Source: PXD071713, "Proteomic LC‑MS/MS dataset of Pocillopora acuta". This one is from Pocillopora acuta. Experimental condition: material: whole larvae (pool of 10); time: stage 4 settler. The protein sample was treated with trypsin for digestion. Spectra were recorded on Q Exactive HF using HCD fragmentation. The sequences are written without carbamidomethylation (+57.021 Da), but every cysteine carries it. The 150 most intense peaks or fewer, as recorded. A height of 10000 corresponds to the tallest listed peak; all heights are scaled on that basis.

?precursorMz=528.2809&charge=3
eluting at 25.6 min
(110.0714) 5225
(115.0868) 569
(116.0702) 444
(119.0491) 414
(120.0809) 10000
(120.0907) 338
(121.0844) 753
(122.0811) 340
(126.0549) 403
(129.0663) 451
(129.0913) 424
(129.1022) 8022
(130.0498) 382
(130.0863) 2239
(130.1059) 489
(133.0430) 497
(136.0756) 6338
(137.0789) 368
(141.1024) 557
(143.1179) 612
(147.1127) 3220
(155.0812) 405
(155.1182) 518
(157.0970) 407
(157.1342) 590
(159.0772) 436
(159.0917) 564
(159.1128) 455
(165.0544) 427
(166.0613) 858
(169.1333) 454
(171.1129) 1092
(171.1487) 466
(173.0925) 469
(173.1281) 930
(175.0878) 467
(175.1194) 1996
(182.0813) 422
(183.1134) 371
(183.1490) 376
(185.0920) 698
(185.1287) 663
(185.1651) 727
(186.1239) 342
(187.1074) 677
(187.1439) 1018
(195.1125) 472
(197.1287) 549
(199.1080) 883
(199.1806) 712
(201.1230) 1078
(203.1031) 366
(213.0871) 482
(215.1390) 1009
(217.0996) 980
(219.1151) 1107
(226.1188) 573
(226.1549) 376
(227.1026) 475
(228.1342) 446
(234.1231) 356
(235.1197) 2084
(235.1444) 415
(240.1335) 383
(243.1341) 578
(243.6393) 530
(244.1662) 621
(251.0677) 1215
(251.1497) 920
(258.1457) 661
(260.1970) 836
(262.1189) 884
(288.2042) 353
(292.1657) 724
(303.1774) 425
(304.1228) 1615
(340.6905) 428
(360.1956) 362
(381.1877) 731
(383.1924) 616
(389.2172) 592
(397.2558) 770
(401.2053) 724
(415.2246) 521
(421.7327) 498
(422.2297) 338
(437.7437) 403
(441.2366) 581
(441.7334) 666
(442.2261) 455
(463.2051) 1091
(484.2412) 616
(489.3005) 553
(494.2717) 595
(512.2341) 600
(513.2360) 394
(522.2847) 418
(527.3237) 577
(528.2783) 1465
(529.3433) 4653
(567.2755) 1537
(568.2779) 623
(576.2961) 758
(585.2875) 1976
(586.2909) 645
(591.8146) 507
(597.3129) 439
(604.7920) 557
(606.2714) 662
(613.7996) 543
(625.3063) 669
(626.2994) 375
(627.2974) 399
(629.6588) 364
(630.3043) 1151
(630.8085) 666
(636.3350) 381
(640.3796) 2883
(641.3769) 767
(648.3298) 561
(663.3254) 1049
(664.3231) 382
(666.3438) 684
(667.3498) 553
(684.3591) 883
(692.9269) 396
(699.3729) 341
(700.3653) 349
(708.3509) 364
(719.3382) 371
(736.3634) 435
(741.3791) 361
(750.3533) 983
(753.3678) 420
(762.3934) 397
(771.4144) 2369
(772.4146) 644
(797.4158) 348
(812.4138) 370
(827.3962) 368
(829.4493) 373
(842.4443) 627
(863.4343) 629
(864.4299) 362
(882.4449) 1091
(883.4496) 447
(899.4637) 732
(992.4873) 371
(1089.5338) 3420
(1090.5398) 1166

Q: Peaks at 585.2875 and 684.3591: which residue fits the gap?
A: Observed difference: 99.0716. Matching residue: valine (V). Residue mass: 99.0684.

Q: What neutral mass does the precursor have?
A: Mass (neutral) 1581.821 Da, computed as (m/z − 1.00728) × 3.

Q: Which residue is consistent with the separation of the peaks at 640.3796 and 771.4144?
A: That is a gap of 131.0348, so it matches methionine (M) (residue mass 131.0405).

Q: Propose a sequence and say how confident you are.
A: TPTTPSVQMGSVHIK
Match confidence: 99%
Close rivals: -

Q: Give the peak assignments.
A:
- imm H, 110.0714
- y1-H2O, 129.1022
- y1-NH3, 130.0863
- y1-H2O 13C, 130.1059
- y1, 147.1127
- a2, 171.1129
- b2, 199.1080
- y2, 260.1970
- int GSVH, 381.1877
- b4-H2O, 383.1924
- y3, 397.2558
- b4, 401.2053
- y8-H2O²⁺, 441.2366
- y8-NH3²⁺, 441.7334
- int PTTPS, 484.2412
- precursor-H2O³⁺, 522.2847
- precursor³⁺, 528.2783
- b6-H2O, 567.2755
- b6-H2O 13C, 568.2779
- b6, 585.2875
- b6 13C, 586.2909
- y11²⁺, 591.8146
- y6, 640.3796
- y6 13C, 641.3769
- b7-H2O, 666.3438
- b7-H2O 13C, 667.3498
- b7, 684.3591
- y14²⁺, 741.3791
- y7, 771.4144
- y7 13C, 772.4146
- b8, 812.4138
- y8-NH3, 882.4449
- y8-NH3 13C, 883.4496
- y8, 899.4637

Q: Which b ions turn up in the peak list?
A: b2, b4, b6, b7 and b8.